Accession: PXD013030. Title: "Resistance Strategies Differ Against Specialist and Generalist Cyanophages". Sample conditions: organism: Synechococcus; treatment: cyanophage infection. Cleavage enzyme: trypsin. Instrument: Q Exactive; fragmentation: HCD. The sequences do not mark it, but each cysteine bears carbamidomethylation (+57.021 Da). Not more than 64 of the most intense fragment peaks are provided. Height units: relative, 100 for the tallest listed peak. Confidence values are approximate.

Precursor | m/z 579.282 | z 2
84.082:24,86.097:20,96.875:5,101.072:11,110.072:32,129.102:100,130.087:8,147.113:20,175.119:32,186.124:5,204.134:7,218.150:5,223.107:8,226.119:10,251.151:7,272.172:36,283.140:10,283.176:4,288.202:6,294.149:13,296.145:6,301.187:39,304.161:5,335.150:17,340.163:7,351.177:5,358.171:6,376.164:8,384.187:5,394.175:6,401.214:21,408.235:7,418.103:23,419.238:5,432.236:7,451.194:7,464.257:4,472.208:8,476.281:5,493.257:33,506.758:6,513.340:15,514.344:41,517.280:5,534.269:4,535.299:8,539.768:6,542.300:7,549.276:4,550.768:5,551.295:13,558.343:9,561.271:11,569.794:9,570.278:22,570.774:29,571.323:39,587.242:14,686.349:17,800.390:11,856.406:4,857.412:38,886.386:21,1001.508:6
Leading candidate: GDKGNN(deam)GLPER (prob. 0.99)
Mods: deamidation on N6
Calculated monoisotopic mass: 1156.5473 Da
Bond coverage: 9 of 10
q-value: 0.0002
Labelled peaks: {"immonium K-NH3": 84.08, "immonium L/I": 86.10, "y1": 175.12, "b3-H2O": 283.14, "y2": 304.16, "b4-H2O": 340.16, "b4": 358.17, "y3-NH3": 384.19, "y3": 401.21, "b5": 472.21, "y9²⁺": 493.26, "y10²⁺": 550.77, "precursor-H2O²⁺": 570.28, "precursor-NH3²⁺": 570.77, "y5": 571.32, "b6": 587.24, "y6": 686.35, "y7": 800.39, "y8": 857.41}